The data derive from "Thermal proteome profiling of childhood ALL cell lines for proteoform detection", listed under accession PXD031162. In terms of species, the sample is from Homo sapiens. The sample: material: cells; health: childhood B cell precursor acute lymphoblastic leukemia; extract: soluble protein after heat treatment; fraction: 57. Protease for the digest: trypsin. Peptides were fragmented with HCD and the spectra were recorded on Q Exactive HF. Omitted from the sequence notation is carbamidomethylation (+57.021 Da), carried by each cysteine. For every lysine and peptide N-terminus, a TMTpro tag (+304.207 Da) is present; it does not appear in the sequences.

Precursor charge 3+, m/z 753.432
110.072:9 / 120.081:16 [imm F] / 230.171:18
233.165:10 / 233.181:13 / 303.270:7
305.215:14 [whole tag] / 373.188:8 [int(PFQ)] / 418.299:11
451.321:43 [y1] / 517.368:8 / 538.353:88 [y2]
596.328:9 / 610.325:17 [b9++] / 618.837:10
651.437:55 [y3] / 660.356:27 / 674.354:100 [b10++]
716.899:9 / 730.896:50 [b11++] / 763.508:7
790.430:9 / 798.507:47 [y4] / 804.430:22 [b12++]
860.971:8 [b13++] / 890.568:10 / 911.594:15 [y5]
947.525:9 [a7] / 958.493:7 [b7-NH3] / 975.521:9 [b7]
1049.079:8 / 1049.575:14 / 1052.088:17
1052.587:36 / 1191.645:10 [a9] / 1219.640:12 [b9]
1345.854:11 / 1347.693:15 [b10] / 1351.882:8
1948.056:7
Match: DRPASGSPFQLFLSK
Confidence in the match: almost certain, 99%
PTMs: only the fixed ones | Matched intensity: 68% | Bonds covered: 7 of 14